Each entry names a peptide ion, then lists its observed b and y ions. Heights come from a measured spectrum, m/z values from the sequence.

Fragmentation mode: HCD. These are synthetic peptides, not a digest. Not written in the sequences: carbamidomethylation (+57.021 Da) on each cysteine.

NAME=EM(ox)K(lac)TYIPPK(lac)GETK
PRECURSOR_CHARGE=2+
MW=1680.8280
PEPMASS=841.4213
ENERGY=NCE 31
{147.113, 7}(y1) {248.160, 2}(y2) {277.085, 6}(b2) {377.203, 1}(y3)
{414.727, 1}(y7++) {434.225, 2}(y4) {477.201, 4}(b3) {578.249, 2}(b4)
{634.341, 3}(y5) {653.323, 1}(b10++) {703.382, 1}(y11++) {717.845, 3}(b11++)
{731.393, 9}(y6) {741.312, 2}(b5) {828.446, 100}(y7) {854.396, 1}(b6)
{941.530, 13}(y8) {951.449, 1}(b7) {1104.594, 6}(y9) {1205.641, 6}(y10)
{1405.757, 2}(y11) {1434.682, 4}(b11)

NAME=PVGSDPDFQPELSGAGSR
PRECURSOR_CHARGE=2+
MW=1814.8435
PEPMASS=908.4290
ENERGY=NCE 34
{175.119, 11}(y1) {197.128, 26}(b2) {254.150, 10}(b3) {319.172, 4}(y3)
{341.182, 8}(b4) {437.225, 2}(y9++) {447.231, 7}(y5) {456.209, 48}(b5)
{534.263, 10}(y6) {647.347, 8}(y7) {668.289, 7}(b7) {680.828, 3}(y13++)
{776.390, 4}(y8) {815.357, 5}(b8) {873.442, 95}(y9) {943.416, 6}(b9)
{1001.501, 19}(y10) {1148.569, 32}(y11) {1263.596, 9}(y12) {1360.649, 100}(y13)
{1475.676, 7}(y14) {1562.708, 4}(y15) {1619.730, 21}(y16)

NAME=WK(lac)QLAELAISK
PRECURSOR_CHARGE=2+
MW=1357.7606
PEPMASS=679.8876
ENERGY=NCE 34
{147.113, 63}(y1) {234.145, 91}(y2) {347.229, 49}(y3) {387.203, 96}(b2)
{418.266, 62}(y4) {515.261, 33}(b3) {531.350, 32}(y5) {586.848, 14}(y10++)
{660.393, 36}(y6) {699.382, 16}(b5) {731.430, 62}(y7) {828.425, 15}(b6)
{844.514, 68}(y8) {972.572, 100}(y9) {1172.688, 36}(y10)

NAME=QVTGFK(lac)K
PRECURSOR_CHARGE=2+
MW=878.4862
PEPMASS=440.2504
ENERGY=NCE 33
{147.113, 45}(y1) {228.134, 52}(b2) {347.229, 5}(y2) {494.297, 22}(y3)
{551.319, 56}(y4) {652.366, 100}(y5) {733.388, 5}(b6)

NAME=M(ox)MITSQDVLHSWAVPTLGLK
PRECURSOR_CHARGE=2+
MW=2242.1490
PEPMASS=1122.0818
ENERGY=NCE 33
{147.113, 18}(y1) {260.197, 12}(y2) {279.083, 32}(b2) {317.218, 28}(y3)
{392.167, 31}(b3) {430.302, 19}(y4) {531.350, 7}(y5) {628.403, 100}(y6)
{727.471, 13}(y7) {798.508, 9}(y8) {823.332, 7}(b7) {984.588, 8}(y9)
{1071.620, 12}(y10) {1208.679, 14}(y11) {1321.763, 7}(y12) {1516.692, 8}(b13)

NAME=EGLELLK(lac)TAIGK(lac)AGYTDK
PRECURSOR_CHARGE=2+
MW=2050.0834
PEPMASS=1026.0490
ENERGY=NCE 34
{147.113, 15}(y1) {187.071, 17}(b2) {262.140, 9}(y2) {300.155, 45}(b3)
{363.187, 18}(y3) {429.198, 25}(b4) {514.287, 15}(b9++) {526.251, 14}(y4)
{542.282, 26}(b5) {583.272, 56}(y5) {654.309, 61}(y6) {854.425, 15}(y7)
{911.447, 100}(y8) {1024.531, 42}(y9) {1095.568, 40}(y10) {1196.616, 85}(y11)
{1396.732, 63}(y12) {1509.816, 34}(y13) {1622.900, 8}(y14)

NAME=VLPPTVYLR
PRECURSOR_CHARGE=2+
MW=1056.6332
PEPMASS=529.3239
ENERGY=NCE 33
{175.119, 4}(y1) {213.160, 7}(b2) {288.203, 1}(y2) {310.213, 1}(b3)
{326.195, 1}(y5++) {374.721, 36}(y6++) {407.265, 2}(b4) {423.248, 100}(y7++)
{451.266, 5}(y3) {550.335, 6}(y4) {651.382, 15}(y5) {748.435, 49}(y6)
{845.488, 43}(y7) {958.572, 1}(y8)

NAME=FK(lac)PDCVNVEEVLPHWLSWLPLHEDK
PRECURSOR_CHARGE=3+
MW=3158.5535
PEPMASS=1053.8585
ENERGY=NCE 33
{147.113, 35}(y1) {348.192, 52}(b2) {528.241, 19}(y4) {738.378, 100}(y6)
{829.428, 22}(y13++) {1124.573, 23}(y9) {1155.057, 31}(b18++) {1423.737, 22}(y11)
{1657.849, 18}(y13)

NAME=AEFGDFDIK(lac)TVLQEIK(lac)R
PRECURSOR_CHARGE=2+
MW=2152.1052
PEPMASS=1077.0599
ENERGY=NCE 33
{175.119, 22}(y1) {201.087, 22}(b2) {348.155, 7}(b3) {375.235, 16}(y2)
{405.177, 3}(b4) {488.319, 18}(y3) {520.204, 9}(b5) {617.362, 20}(y4)
{667.272, 3}(b6) {745.420, 30}(y5) {782.299, 10}(b7) {858.504, 59}(y6)
{895.383, 4}(b8) {957.573, 36}(y7) {1058.620, 89}(y8) {1095.499, 1}(b9)
{1196.547, 1}(b10) {1258.737, 100}(y9) {1371.821, 34}(y10) {1486.848, 40}(y11)
{1633.916, 14}(y12) {1748.943, 5}(y13) {1805.964, 7}(y14) {1953.033, 1}(y15)